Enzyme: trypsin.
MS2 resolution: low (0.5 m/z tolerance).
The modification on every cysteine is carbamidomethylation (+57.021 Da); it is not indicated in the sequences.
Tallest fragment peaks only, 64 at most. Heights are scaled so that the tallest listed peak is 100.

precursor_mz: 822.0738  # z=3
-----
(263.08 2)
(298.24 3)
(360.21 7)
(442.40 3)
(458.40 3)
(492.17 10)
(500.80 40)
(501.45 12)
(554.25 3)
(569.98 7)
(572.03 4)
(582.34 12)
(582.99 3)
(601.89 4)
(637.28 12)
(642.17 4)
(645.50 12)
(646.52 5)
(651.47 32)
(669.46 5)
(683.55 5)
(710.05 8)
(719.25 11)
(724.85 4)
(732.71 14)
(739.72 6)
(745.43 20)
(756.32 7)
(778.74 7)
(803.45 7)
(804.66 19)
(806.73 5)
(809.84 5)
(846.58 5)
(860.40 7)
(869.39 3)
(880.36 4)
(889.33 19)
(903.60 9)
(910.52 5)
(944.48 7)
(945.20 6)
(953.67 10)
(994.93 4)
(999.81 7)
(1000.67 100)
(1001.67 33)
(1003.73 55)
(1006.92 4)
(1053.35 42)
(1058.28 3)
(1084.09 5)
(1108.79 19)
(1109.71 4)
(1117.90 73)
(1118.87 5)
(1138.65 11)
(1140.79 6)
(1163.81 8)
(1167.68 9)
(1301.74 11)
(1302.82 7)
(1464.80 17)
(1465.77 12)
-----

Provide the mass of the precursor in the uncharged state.
M = (m/z − 1.00728) × 3 = 2463.200 Da.

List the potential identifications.
MVEVTQGAHANYYPGNSPLHLR[Label:13C(6)15N(4)] - 99%

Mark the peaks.
| m/z | ion |
|---|---|
| 298.24 | y2 |
| 360.21 | b3 |
| 500.80 | y9++ |
| 569.98 | b11++ |
| 582.34 | y10++ |
| 645.50 | y5 |
| 646.52 | y5 iso1 |
| 651.47 | b12++ |
| 732.71 | y6 or b13++ |
| 745.43 | b7 |
| 846.58 | y7 |
| 889.33 | y16++ |
| 903.60 | y8 |
| 910.52 | b17++ |
| 1000.67 | y9 |
| 1001.67 | y9 iso1 |
| 1003.73 | y18++ |
| 1053.35 | y19++ |
| 1084.09 | b20++ |
| 1108.79 | y20-H2O++ |
| 1117.90 | y20++ |
| 1138.65 | b11 |
| 1140.79 | b21++ |
| 1163.81 | y10 |
| 1301.74 | b12 |
| 1302.82 | b12 iso1 |
| 1464.80 | b13 |
| 1465.77 | b13 iso1 |